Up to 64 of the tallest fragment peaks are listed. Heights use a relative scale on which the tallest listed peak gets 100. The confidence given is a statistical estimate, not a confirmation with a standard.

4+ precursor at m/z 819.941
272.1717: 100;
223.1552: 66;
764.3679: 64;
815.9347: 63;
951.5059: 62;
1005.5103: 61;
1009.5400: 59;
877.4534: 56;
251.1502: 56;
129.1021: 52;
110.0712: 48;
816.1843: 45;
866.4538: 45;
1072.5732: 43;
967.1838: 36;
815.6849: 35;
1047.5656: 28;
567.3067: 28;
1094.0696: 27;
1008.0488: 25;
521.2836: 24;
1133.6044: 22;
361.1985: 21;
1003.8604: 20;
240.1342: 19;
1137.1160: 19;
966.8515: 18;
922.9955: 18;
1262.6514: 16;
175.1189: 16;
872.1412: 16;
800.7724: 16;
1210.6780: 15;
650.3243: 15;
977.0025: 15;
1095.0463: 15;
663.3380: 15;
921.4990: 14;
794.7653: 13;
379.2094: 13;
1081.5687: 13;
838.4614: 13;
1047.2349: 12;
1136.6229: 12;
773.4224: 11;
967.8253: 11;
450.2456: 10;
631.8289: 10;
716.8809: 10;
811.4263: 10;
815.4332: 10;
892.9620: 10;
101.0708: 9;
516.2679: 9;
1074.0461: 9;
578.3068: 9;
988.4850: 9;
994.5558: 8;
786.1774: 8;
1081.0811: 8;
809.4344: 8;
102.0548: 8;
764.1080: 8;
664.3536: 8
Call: HIQHFPVRTPIFEELGIEKQINEAFQR (0.99)
Modifications: none
Formula: C150H230N42O41
Calculated mass: 3275.7204 Da
Bond coverage: 18 of 26
Source protein: Ribonuclease G (Amuc_0541, B2UP09)
Organism: Akkermansia muciniphila
Precursor neutral mass: 3275.735 Da
Order taken from the database: P6-T9, P10-E14, F25-Q26
Ions assigned:
  175.1189 y1+
  450.2456 y3+
  521.2836 y4+
  650.3243 y5+
  764.3679 y6+
  877.4534 y7+
  1005.5103 y8+
  1133.6044 y9+
  567.3067 y9++
  1262.6514 y10+
  631.8289 y10++
  716.8809 y12++
  773.4224 y13++
  1081.0811 y18++
  872.1412 y22+++
  966.8515 y24+++
  1009.5400 y25+++
  1047.2349 y26+++
  251.1502 b2+
  379.2094 b3+
  516.2679 b4+
  663.3380 b5+
  866.4538 b14++
  922.9955 b15++
  951.5059 b16++
  1008.0488 b17++
  1072.5732 b18++
  1136.6229 b19++
  800.7724 b20+++
  838.4614 b21+++
  988.4850 y8-NH3+
  361.1985 b3-H2O+
  223.1552 a2+
  815.4332 prec-H2O++++
  815.6849 prec-NH3++++
  101.0708 immonium Q
  102.0548 immonium E
  110.0712 immonium H
  815.9347 prec-NH3++++ iso1
  816.1843 prec-NH3++++ iso2
  967.1838 y24+++ iso1
  1047.5656 y26+++ iso1
  1137.1160 b19++ iso1

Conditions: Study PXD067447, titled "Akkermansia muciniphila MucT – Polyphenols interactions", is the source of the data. The sample was prepared from Akkermansia muciniphila ATCC BAA-835. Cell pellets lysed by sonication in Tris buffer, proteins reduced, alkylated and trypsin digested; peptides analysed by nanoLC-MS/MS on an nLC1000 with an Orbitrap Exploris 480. Conditions of this sample: strain: MucT (ATCC BAA-835); material: cells; medium: basal medium; treatment: vehicle control; time: 21 h. For digestion, trypsin was used. Precursors were fragmented using HCD; instrument: Orbitrap Exploris 480.